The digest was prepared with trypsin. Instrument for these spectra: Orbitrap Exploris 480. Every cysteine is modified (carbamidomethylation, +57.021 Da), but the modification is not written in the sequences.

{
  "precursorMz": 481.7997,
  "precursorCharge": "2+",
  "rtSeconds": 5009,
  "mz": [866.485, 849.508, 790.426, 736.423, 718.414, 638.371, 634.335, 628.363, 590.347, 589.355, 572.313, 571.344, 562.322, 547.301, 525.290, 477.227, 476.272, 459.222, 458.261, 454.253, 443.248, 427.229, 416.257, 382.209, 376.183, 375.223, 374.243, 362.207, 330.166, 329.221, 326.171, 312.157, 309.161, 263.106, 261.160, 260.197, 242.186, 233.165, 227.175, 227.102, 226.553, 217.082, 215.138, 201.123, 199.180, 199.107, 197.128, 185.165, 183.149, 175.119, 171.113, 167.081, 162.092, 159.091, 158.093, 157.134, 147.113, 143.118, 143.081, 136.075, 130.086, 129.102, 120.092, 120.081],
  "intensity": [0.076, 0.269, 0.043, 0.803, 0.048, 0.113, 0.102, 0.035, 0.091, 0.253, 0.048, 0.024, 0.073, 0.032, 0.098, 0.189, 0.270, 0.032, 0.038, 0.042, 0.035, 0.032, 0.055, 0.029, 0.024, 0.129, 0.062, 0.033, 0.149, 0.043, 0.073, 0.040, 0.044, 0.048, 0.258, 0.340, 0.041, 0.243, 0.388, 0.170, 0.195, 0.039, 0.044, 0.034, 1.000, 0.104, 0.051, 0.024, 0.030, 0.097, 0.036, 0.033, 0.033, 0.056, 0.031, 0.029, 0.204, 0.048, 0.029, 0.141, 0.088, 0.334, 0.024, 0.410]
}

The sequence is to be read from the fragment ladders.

The precursor ion (m/z 481.7997, charge 2+) has a neutral mass of 961.585 Da.

The y series is read from the C-terminus and starts from water plus a proton (19.018):
y1 147.113: +128.095 = K
y2 260.197: +113.084 = L/I
y3 375.223: +115.026 = D
y4 476.272: +101.049 = T
y5 589.355: +113.083 = L/I
y6 736.423: +147.068 = F
y7 849.508: +113.085 = L/I
Remaining mass between the last y ion and MH+: 113.08 = L/I

Series: b; read from: N-terminus; start: a proton (1.007):
b2 227.175: +226.168 = a gap consistent with L/I + L/I
b3 374.243: +147.068 = F

With a calculated mass of 961.585 Da, ILFLTDLK is the matched peptide. Note that the steps do not separate L from I.

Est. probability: 99%
Fragment matches:
mz,ion
199.18,a2
736.42,y6
120.08,imm(F)
227.18,b2
260.20,y2
129.10,y1-H2O
476.27,y4
849.51,y7
261.16,internal-LF
589.36,y5
233.17,internal-LF-CO
147.11,y1
330.17,internal-LTD
375.22,y3
130.09,y1-NH3
374.24,b3
197.13,internal-LT-H2O
718.41,y6-H2O
215.14,internal-LT
242.19,y2-H2O
312.16,internal-LTD-H2O
217.08,internal-TD
458.26,y4-H2O
443.25,internal-LTDL
362.21,internal-FLT
571.34,y5-H2O